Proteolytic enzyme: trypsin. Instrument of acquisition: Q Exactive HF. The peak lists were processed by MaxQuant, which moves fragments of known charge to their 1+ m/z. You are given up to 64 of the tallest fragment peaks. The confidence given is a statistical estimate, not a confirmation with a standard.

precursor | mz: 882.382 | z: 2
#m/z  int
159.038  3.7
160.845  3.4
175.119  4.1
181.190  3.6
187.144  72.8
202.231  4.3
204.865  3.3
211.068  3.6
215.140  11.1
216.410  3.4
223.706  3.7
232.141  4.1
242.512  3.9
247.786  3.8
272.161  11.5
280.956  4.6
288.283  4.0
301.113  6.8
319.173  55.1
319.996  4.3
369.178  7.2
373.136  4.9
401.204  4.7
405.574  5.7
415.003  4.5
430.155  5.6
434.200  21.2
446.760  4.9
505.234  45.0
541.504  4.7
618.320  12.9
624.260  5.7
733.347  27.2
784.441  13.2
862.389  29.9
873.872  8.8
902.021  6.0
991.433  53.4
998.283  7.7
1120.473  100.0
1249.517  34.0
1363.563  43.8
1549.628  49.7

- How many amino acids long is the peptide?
  Residues: 16.

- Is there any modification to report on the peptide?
  No, none.

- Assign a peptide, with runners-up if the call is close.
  {"TLGENEEEEDLADSGR": "confident"}

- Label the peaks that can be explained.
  {"y10": 1120.473, "a2": 187.144, "y3": 319.173, "y9": 991.433, "y14": 1549.628, "y5": 505.234, "y12": 1363.563, "y11": 1249.517, "y8": 862.389, "y7": 733.347, "y4": 434.200, "y6": 618.320, "b3": 272.161, "b2": 215.140, "prec-NH3++": 873.872, "int GEN": 301.113, "int GENE": 430.155, "int ENE": 373.136, "b4": 401.204, "y1": 175.119, "y2": 232.141}

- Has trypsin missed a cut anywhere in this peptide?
  No.

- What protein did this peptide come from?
  Probable RNA-binding protein 19 (Rbm19, Q8R3C6), residues 386 to 401.

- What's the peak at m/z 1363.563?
  m/z 1363.563 is labelled y12, which refers to the last 12 residues (NEEEEDLADSGR), charge 1+.

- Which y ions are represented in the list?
  y1, y2, y3, y4, y5, y6, y7, y8, y9, y10, y11, y12 and y14.